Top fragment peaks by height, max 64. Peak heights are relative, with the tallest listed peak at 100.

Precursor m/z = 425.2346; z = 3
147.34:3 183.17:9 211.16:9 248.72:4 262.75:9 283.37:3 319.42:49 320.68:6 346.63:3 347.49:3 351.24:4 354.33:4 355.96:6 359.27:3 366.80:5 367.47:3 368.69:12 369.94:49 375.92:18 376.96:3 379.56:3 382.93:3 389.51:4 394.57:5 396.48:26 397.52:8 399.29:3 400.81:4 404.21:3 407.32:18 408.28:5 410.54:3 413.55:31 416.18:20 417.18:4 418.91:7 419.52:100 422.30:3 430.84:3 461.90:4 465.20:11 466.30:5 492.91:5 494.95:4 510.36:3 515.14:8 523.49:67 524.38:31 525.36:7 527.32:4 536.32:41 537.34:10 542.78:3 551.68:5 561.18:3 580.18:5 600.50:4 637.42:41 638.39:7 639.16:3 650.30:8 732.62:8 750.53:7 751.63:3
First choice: PLGGAQLTANFGK (prob. 99%)
Theoretical neutral mass: 1272.6826 Da | Bonds covered: 5 of 12 | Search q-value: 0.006 | Residues the ladder does not order: P1-L2, G3-Q6, L7-T8, F11-K13
Fragment matches:
  351.24 y3
  465.20 y4
  536.32 y5
  750.53 y7
  375.92 y7 2+
  211.16 b2
  262.75 b6 2+
  369.94 b8 2+
  523.49 y11-H2O 2+
  183.17 a2
  319.42 y6 2+ or b7 2+
  396.48 b9-H2O 2+ or b5
  637.42 y6 or b7
  419.52 prec-H2O 3+
  537.34 y5 M+1
  751.63 y7 M+1

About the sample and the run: The study covers Bathymodiolus thermophilus and Bathymodiolus azoricus. Sample details: material: gill tissue. Protease: trypsin. Low-resolution MS/MS; allow 0.5 m/z on fragment masses.